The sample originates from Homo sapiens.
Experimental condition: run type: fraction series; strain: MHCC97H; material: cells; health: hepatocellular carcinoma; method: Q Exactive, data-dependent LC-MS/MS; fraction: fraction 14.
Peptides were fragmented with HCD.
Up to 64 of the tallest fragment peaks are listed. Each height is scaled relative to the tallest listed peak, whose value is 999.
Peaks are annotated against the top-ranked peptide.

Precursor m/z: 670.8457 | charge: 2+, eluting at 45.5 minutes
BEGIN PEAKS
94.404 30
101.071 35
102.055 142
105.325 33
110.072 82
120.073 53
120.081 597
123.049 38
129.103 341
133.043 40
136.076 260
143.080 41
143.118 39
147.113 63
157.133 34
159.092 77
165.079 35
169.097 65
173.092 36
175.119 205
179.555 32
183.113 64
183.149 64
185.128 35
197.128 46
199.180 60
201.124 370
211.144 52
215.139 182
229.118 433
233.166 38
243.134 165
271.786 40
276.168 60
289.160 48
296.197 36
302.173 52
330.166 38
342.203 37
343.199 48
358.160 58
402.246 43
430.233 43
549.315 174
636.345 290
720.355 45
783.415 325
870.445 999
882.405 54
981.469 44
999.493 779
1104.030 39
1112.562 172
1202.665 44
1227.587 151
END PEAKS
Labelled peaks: y1 = 175.119 | y2 = 289.160 | y3 = 402.246 | y4 = 549.315 | y5 = 636.345 | y6 = 783.415 | y7 = 870.445 | y8 = 999.493 | y9 = 1112.562 | y10 = 1227.587 | b2 = 229.118 | b3 = 342.203 | y8-H2O = 981.469 | a2 = 201.124 | internal IE-CO = 215.139 | internal IE = 243.134 | internal IES = 330.166 | internal DIE = 358.160 | imm(E) = 102.055 | imm(F) = 120.081
Possible sequences:
  LDIESFSFLNR [99%]
Calculated monoisotopic mass: 1339.6772 Da; Mass error: -0.3 ppm; Matched intensity: 71%; Bond coverage: 10 of 10; Species: Homo sapiens